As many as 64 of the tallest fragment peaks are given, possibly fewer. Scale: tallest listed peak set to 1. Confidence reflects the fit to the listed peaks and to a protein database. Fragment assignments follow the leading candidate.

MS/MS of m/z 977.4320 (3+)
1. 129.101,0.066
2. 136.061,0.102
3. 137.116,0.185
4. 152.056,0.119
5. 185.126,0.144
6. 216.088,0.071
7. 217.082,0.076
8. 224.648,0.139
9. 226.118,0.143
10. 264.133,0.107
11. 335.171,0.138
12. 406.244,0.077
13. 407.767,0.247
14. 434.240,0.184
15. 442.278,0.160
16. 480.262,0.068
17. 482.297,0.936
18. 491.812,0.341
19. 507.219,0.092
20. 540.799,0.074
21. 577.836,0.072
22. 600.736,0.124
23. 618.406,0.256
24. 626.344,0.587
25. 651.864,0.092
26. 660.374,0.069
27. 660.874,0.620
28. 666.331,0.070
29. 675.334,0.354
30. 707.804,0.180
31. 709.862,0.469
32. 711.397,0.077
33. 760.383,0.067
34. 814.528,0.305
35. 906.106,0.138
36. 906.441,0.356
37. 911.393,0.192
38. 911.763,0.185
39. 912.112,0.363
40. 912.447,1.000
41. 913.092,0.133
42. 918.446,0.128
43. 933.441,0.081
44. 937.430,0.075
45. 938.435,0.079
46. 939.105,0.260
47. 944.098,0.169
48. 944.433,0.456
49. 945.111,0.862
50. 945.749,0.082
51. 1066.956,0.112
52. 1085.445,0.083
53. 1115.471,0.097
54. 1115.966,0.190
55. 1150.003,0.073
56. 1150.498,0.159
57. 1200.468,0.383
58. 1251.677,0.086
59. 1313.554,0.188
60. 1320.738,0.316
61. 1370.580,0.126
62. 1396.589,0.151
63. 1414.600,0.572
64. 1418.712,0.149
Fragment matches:
mz,ion
185.13,y1
407.77,y7^2
442.28,y8-H3PO4^2
482.30,y4
491.81,y9-H3PO4^2
540.80,y9^2
577.84,y11-H3PO4^2
600.74,b10^2
618.41,y5
707.80,b12^2
709.86,y13-H3PO4^2
760.38,y14-H3PO4^2
814.53,y7
939.11,y24^3
1085.45,b9
1200.47,b10
1313.55,b11
1396.59,b12-H2O
1414.60,b12
1418.71,y13-H3PO4
Best candidate: DNEER(+10.01)EQSSDLTPS(+79.97)GDVS(+79.97)PVK(+8.01)PLSR(+10.01)
P(correct): 0.99
Modified residues: a heavy SILAC label on R5, phosphorylation on S14, phosphorylation on S18, a heavy SILAC label on K21 and a heavy SILAC label on R25 | Error: +0.1 ppm | Share of listed intensity explained: 37% | Bonds covered: 10 of 24 | Source protein: Microprocessor complex subunit DGCR8 (DGCR8, Q8WYQ5) | Protein's organism: Homo sapiens | Residues the ladder does not order: N2-S9, P13-D16, V17-S18, P19-V20, P22-S24

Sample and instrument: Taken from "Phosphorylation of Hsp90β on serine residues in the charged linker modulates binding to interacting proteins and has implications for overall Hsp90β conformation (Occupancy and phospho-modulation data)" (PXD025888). Species of origin: Homo sapiens. What were the spectra measured on? Orbitrap Fusion.